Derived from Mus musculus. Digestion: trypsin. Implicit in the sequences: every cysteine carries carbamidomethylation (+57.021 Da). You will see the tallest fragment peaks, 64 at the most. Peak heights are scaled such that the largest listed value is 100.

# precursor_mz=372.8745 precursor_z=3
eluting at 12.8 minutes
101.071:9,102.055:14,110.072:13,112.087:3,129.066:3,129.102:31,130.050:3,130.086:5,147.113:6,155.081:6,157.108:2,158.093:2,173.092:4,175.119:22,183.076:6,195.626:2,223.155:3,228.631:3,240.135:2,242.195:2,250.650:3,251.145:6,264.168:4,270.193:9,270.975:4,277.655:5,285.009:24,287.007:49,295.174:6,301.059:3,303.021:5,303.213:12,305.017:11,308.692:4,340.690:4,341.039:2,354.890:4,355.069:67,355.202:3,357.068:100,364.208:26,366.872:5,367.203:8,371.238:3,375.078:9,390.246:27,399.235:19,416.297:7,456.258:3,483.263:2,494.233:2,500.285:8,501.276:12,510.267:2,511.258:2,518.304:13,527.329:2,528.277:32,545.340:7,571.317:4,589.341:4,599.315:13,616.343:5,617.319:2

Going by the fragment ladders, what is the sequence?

Precursor neutral mass is 1115.602 Da (m/z 372.8745, charge state 3+).

Stepping through the y ions from the C-terminus, beginning from water plus a proton (19.018):
y1 175.119: +156.101 = R
y2 303.213: +128.094 = K
y3 390.246: +87.033 = S
y4 518.304: +128.058 = Q
y5 589.341: +71.037 = A
Last y ion to whole peptide (MH+): 527.27 = a gap, left open

From a start of one proton (1.007), the b ions read from the N-terminal end:
b2 270.193: +269.186 = perhaps L/I + R (order unknown)
b3 399.235: +129.042 = E
b4 528.277: +129.042 = E
b5 599.315: +71.038 = A

Together the steps give [269.186 Da]EEAQSKR, with each open stretch written as its mass.

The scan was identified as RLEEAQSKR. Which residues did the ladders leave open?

269.186 Da is RL, whose residues add up to 269.185.
The peptide's calculated mass is 1115.605 Da.

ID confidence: near certain
Fragment ions:
175.119: y1
303.213: y2
390.246: y3
195.626: y3++
518.304: y4
589.341: y5
295.174: y5++
240.135: y6+++
270.193: b2
399.235: b3
528.277: b4
599.315: b5
157.108: y1-H2O
158.093: y1-NH3
501.276: y4-NH3
250.650: y4-H2O++
251.145: y4-NH3++
510.267: b4-H2O
242.195: a2
371.238: a3
500.285: a4
571.317: a5
366.872: parent-H2O+++
367.203: parent-NH3+++
101.071: imm. Q
102.055: imm. E
112.087: imm. R-NH3